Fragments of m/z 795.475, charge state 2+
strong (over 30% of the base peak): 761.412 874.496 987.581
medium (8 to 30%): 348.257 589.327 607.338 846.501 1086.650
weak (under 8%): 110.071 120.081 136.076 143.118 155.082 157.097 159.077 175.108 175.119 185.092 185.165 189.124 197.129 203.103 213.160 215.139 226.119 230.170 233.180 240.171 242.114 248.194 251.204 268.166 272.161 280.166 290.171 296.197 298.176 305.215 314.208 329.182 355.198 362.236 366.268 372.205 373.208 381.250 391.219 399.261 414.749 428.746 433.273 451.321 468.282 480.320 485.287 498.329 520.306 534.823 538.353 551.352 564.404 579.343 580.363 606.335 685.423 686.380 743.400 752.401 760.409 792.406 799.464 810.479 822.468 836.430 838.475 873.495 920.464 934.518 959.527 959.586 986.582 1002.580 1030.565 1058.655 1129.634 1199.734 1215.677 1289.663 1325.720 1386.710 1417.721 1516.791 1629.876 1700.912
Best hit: [TMTpro]-GASSPGILVLTTGL
P(correct): 99%
PTMs: a TMTpro tag on the N-terminus | Chemical formula: C65[13C]7H125N15[15N]2O22 | Protein match: Rho guanine nucleotide exchange factor 7 (Arhgef7, O55043) | Neutral mass: 1588.935 Da | Peptide ends: one end was not made by the enzyme | Order not shown by the fragments: P5-G6, G13-L14
Peak assignments: 155.08 (internal PG); 157.10 (internal SP-CO); 159.08 (internal AS); 175.11 (internal TT-CO); 185.09 (internal SP); 185.17 (internal LV-CO); 189.12 (y2); 197.13 (internal LT-H2O); 203.10 (internal TT); 213.16 (internal LV); 215.14 (internal LT); 242.11 (internal SPG); 268.17 (internal PGI); 272.16 (y3-H2O); 290.17 (y3); 296.20 (internal VLT-H2O); 305.22 (intact tag); 314.21 (internal VLT); 355.20 (internal SPGI); 362.24 (b1); 373.21 (y4-H2O); 381.25 (internal PGIL); 391.22 (y4); 433.27 (b2); 480.32 (internal PGILV); 520.31 (b3); 579.34 (a4); 589.33 (b4-H2O); 607.34 (b4); 686.38 (b5-H2O); 743.40 (b6-H2O); 761.41 (b6); 846.50 (a7); 874.50 (b7); 959.59 (a8); 987.58 (b8); 1058.66 (a9); 1086.65 (b9); 1199.73 (b10)

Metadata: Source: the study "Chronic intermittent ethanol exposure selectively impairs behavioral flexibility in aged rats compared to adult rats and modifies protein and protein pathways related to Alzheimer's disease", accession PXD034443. Organism(s): Rattus norvegicus. Sample conditions: material: hippocampus; time: young adult (8 weeks old at start); tmt mix: ethanol gavage and water gavage rats; fraction: 11. Protease: trypsin. Spectra from Q Exactive HF.